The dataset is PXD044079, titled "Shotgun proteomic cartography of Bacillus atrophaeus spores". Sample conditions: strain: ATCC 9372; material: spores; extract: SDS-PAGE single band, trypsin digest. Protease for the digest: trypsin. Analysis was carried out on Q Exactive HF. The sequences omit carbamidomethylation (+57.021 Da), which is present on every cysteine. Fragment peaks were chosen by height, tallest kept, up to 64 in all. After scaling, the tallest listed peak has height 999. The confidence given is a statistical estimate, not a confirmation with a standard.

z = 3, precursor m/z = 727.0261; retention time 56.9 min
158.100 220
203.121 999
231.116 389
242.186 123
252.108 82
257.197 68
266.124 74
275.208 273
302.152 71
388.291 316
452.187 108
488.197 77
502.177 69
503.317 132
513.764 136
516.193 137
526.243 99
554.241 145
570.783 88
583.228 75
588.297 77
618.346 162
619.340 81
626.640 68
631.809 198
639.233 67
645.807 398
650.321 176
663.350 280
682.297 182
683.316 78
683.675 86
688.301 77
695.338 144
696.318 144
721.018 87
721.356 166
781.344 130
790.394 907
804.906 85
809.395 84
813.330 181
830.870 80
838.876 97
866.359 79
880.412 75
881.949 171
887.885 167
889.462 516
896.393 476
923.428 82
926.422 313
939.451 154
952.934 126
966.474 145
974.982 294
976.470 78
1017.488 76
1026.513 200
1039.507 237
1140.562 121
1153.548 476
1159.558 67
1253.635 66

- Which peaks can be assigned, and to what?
  275.208 (y2) | 388.291 (y3) | 503.317 (y4) | 618.346 (y5) | 790.394 (y7) | 889.462 (y8) | 1026.513 (y9) | 513.764 (y9²⁺) | 1140.562 (y10) | 570.783 (y10²⁺) | 881.949 (y15²⁺) | 626.640 (y16³⁺) | 974.982 (y17²⁺) | 650.321 (y17³⁺) | 231.116 (b2) | 302.152 (b3) | 554.241 (b5) | 682.297 (b6) | 813.330 (b7) | 926.422 (b8) | 1039.507 (b9) | 1153.548 (b10) | 645.807 (b11²⁺) | 695.338 (b12²⁺) | 838.876 (b15²⁺) | 896.393 (b16²⁺) | 952.934 (b17²⁺) | 257.197 (y2-H2O) | 804.906 (y14-NH3²⁺) | 966.474 (y17-NH3²⁺) | 887.885 (b16-NH3²⁺) | 203.121 (a2) | 526.243 (a5) | 721.018 (precursor-H2O³⁺) | 721.356 (precursor-NH3³⁺) | 242.186 (internal LK) | 252.108 (internal NH) | 266.124 (internal HQ) | 452.187 (internal ADHQ)

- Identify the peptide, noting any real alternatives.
  MVADHQMLLNHVGDDDLKK
Confidence: 99%
Runners-up: n/a